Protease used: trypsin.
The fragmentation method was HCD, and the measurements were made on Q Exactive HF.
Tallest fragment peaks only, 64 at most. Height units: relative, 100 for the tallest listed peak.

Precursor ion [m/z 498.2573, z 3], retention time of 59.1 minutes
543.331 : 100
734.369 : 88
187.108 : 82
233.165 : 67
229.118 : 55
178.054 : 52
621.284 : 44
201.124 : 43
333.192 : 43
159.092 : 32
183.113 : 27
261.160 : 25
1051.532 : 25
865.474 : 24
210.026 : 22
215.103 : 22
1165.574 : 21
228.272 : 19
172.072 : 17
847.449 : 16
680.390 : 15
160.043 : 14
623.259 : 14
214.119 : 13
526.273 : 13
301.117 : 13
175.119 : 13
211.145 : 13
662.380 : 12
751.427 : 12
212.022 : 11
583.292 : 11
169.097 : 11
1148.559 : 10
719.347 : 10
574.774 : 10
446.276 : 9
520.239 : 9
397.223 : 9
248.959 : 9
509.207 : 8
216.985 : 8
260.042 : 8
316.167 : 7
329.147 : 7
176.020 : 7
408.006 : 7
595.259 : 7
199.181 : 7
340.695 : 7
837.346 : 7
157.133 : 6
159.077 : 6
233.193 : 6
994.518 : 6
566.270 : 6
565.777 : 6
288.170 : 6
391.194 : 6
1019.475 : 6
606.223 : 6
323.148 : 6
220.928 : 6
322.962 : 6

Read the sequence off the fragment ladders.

The precursor sits at m/z 498.2573 with charge 3+, so the neutral mass is 1491.750 Da.

From the C-terminus, the y series, with water plus one proton (19.018) as its origin:
y2 333.192: +314.174 = a gap, perhaps K + W
y3 446.276: +113.084 = L/I
y4 543.331: +97.055 = P
y5 680.390: +137.059 = H
y6 751.427: +71.037 = A
y7 865.474: +114.047 = N
y8 994.518: +129.044 = E
y9 1051.532: +57.014 = G
y10 1165.574: +114.042 = N
The gap from the last y ion to the whole peptide (MH+) is 327.18, which corresponds to an unresolved gap

So far the sequence reads [327.18 Da]NGENAHPL[314.174 Da], with masses in place of the unread parts. Any L could be I.

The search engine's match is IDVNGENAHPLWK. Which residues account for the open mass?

IDV accounts for the 327.18 gap (calc. 327.179).
WK accounts for the 314.174 gap (calc. 314.174).
The peptide's calculated mass is 1491.747 Da.

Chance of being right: 99%
Labelled peaks: [(159.09, "W immonium"), (201.12, "a2"), (229.12, "b2"), (301.12, "internal-NGE"), (316.17, "y2-NH3"), (323.15, "internal-NAH"), (329.15, "internal-DVN"), (333.19, "y2"), (340.70, "y5²⁺"), (397.22, "internal-PLW"), (446.28, "y3"), (526.27, "y9²⁺"), (543.33, "y4"), (574.77, "y10-NH3²⁺"), (583.29, "y10²⁺"), (680.39, "y5"), (751.43, "y6"), (865.47, "y7"), (994.52, "y8"), (1051.53, "y9"), (1148.56, "y10-NH3"), (1165.57, "y10")]